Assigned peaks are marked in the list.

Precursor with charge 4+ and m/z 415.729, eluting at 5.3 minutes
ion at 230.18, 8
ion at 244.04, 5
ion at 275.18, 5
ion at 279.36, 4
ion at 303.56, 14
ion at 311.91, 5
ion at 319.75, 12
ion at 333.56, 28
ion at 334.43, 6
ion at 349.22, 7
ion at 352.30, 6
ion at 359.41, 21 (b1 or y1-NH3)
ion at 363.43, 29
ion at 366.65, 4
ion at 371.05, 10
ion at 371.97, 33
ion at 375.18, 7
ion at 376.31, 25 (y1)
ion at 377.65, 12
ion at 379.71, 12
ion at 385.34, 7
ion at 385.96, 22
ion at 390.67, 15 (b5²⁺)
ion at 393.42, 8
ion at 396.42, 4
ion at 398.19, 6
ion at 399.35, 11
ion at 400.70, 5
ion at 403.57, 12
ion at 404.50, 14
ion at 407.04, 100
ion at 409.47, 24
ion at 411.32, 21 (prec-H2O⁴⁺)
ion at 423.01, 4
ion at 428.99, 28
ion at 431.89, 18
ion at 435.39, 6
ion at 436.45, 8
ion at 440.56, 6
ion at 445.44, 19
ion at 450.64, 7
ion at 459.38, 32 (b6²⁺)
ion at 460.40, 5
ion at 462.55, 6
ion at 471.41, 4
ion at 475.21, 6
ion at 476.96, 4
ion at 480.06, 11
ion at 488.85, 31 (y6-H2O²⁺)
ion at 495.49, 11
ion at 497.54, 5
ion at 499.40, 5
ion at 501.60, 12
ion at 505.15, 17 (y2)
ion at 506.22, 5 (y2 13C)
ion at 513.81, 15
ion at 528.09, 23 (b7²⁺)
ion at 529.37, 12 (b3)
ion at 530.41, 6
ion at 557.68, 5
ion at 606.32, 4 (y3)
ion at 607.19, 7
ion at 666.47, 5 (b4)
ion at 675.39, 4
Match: [+229.1629]-EGLHNHHTEK[+229.1629]
How sure: high
Runners-up: none in contention
Calculated mass: 1658.8894 Da
Matched intensity: 25%
Bond coverage: 7 of 9
Precursor neutral mass: 1658.887 Da
Termini: one end was not made by the enzyme
Order not shown by the fragments: E1-L3

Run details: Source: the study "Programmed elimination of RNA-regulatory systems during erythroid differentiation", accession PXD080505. Species in the dataset: Homo sapiens and Mus musculus. The sample: material: sorted blood reticulocytes; method: TMT multiplexed, SPS-MS3 with FAIMS; fraction: BPRP fraction 10. enzyme=trypsin. Note that fragmentation was by CID. Fragment tolerance: 0.5 m/z.